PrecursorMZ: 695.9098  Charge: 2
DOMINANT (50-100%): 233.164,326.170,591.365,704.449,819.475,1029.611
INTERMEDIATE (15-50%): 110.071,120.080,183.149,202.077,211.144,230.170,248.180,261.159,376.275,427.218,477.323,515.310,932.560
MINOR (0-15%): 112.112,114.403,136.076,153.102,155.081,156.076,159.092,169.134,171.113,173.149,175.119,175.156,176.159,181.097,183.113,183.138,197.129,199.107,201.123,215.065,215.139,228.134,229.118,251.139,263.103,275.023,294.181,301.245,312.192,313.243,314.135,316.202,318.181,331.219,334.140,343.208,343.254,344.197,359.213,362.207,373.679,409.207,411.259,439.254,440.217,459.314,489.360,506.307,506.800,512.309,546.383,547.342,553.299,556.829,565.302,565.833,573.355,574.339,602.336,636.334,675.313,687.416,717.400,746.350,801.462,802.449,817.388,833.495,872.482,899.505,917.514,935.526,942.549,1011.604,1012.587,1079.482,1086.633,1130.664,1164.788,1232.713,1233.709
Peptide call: FLTPLDINTK[TMT6plex]
Reliability: 99%
PTMs: a TMT 6/10/11-plex tag on K10 | Formula: C62[13C]4H108N13[15N]O18 | Theoretical neutral mass: 1389.8071 Da | Precursor error: -1.4 ppm | Explained intensity: 78% | Backbone bonds with an ion: 8 of 9 | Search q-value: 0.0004 | From protein: Small ribosomal subunit protein bS18 (rpsR, A0A1Z3W0Y0) | Observed mass: 1389.805 Da
Fragment ions: 376.275 y1, 477.323 y2, 591.365 y3, 704.449 y4, 819.475 y5, 932.560 y6, 1029.611 y7, 515.310 y7²⁺, 1130.664 y8, 565.833 y8²⁺, 261.159 b2, 362.207 b3, 459.314 y2-H2O, 573.355 y3-H2O, 574.339 y3-NH3, 687.416 y4-NH3, 801.462 y5-H2O, 802.449 y5-NH3, 1011.604 y7-H2O, 1012.587 y7-NH3, 506.307 y7-H2O²⁺, 506.800 y7-NH3²⁺, 556.829 y8-H2O²⁺, 344.197 b3-H2O, 233.164 a2, 171.113 TP-CO internal, 181.097 TP-H2O internal, 183.149 PL-CO internal, 197.129 LT-H2O internal, 199.107 TP internal, 201.123 LD-CO internal, 211.144 PL internal, 215.139 LT internal, 228.134 IN internal, 229.118 LD internal, 294.181 LTP-H2O internal, 312.192 LTP internal, 326.170 PLD internal, 427.218 TPLD internal, 439.254 PLDI internal, 553.299 PLDIN internal, 120.080 Imm-F, 230.170 intact tag

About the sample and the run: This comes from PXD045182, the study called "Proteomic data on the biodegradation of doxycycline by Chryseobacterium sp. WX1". Sample from Chryseobacterium sp. P567. Sample conditions: strain: WX1; material: cells; time: 24 h; medium: doxycycline degradation medium. Protease for the digest: trypsin. Measured on Orbitrap Exploris 480 (HCD).